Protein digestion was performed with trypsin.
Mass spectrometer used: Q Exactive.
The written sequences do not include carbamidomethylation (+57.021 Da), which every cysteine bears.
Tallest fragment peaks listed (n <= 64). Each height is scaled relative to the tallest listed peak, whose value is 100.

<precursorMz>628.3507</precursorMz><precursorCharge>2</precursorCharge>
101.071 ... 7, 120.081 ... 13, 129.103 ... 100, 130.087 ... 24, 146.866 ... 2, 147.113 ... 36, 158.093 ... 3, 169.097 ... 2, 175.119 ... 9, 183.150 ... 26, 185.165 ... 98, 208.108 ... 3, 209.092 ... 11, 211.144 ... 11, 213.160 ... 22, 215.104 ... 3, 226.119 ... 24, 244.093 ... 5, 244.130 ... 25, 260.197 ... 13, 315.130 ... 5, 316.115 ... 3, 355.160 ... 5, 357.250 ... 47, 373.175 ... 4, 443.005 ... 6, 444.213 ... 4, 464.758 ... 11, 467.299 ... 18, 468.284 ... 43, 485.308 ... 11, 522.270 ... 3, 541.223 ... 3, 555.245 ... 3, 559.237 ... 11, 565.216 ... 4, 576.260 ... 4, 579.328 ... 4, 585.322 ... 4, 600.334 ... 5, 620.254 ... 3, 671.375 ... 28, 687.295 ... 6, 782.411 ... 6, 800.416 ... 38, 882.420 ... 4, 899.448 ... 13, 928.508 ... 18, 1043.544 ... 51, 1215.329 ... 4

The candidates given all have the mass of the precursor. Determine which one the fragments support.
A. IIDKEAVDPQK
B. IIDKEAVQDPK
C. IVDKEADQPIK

C - IVDKEADQPIK. The b and y ions that match come to 1 for A, 1 for B and 14 for C.

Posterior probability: 99%
Ion assignments: imm(Q) = 101.07, y1-H2O = 129.10, y1-NH3 = 130.09, y1 = 147.11, internal-PI-CO = 183.15, a2 = 185.17, internal-PI = 211.14, b2 = 213.16, internal-VD = 215.10, internal-QP = 226.12, internal-DQ = 244.09, internal-DK = 244.13, y2 = 260.20, internal-ADQ = 315.13, internal-EAD = 316.12, internal-DKE-H2O = 355.16, y3 = 357.25, internal-DKE = 373.18, internal-DKEA = 444.21, y8^2+ = 464.76, y4-H2O = 467.30, y4-NH3 = 468.28, y4 = 485.31, y9^2+ = 522.27, b5 = 585.32, y5 = 600.33, y6 = 671.38, y7-H2O = 782.41, y7 = 800.42, b8-NH3 = 882.42, b8 = 899.45, y8 = 928.51, y9 = 1043.54